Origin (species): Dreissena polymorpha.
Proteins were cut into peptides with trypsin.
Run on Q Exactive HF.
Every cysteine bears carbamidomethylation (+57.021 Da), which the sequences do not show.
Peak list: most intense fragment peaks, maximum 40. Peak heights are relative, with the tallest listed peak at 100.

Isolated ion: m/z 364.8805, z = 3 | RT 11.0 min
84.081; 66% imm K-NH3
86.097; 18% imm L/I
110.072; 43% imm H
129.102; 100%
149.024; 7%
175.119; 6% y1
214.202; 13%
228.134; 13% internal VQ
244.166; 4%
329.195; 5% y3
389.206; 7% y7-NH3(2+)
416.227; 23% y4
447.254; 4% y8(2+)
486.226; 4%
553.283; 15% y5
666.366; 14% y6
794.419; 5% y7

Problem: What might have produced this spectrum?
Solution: AKVQLHSGPR
Match probability: 0.99
Runners-up: none close